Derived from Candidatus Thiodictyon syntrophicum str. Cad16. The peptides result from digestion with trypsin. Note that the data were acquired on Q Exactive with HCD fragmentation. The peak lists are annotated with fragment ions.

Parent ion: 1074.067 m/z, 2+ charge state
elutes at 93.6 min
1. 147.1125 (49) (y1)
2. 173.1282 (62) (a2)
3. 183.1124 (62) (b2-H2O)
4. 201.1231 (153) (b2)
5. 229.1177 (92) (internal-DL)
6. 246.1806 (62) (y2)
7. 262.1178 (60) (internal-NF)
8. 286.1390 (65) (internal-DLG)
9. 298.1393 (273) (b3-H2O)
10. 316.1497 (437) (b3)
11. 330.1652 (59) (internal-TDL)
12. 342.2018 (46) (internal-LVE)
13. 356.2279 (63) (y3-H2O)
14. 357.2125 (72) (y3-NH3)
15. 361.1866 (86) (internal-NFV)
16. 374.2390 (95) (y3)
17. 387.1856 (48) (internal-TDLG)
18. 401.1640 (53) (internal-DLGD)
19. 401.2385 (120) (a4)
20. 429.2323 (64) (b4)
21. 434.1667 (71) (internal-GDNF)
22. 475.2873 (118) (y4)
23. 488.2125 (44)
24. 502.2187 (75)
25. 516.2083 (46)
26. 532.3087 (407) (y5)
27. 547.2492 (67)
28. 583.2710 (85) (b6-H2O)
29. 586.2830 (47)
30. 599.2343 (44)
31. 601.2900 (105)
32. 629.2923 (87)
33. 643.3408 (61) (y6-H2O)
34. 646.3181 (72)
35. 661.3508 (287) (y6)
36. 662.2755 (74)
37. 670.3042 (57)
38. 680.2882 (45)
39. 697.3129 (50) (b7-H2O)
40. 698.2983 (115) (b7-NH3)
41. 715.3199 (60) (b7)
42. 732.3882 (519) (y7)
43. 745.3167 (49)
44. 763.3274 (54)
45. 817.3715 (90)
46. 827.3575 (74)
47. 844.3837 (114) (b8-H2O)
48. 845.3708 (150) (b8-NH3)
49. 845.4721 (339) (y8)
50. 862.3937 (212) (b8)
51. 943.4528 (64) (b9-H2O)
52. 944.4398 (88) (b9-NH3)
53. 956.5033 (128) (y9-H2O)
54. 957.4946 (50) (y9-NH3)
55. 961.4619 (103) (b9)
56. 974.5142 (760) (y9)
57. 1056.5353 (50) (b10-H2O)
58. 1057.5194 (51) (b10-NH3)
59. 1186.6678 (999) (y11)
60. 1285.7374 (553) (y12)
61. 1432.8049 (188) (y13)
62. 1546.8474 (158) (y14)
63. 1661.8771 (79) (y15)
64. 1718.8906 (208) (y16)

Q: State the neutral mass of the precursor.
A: 2146.119 Da [(m/z − 1.00728) × 2].

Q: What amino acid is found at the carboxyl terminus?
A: Lysine [K].

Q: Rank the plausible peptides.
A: VTDLGDNFVLVEIAEGTQVK
Est. probability: 99%

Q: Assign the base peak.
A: At m/z 1186.6678 the ion is y11, which denotes the last 11 residues (LVEIAEGTQVK), charge 1+.